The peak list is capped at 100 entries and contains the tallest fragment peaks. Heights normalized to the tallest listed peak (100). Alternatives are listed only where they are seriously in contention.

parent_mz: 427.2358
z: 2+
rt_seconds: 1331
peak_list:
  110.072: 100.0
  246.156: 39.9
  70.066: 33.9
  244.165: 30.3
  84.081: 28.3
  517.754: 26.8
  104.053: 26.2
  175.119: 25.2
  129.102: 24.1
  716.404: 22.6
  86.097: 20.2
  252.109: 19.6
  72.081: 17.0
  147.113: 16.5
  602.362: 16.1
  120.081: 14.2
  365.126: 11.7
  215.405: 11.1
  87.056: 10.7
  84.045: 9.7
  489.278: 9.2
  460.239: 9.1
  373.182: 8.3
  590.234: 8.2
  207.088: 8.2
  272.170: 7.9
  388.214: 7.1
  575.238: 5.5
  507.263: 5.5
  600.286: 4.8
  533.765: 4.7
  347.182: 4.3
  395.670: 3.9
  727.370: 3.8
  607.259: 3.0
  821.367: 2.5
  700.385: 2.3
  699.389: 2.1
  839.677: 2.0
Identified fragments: 86.097 (immonium L/I) | 87.056 (immonium N) | 110.072 (immonium H) | 175.119 (y1) | 252.109 (b2) | 347.182 (b3-H2O) | 489.278 (y4) | 602.362 (y5) | 716.404 (y6)
Candidate: HNLSLNR (prob. 0.95)
Modified residues: none
Molecular formula: C35H60N14O11
Monoisotopic mass: 852.4566 Da
Precursor error: +0.5 ppm
Matched intensity: 38%
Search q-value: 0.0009
Order not fixed by the main ion series: S4-N6

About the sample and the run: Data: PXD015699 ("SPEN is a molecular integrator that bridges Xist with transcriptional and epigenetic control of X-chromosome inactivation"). Species of origin: Mus musculus. The sample: material: nuclear extract; extract: GFP-trap immunoprecipitate. Digestion enzyme: trypsin. Recorded with HCD fragmentation (instrument: Q Exactive HF-X).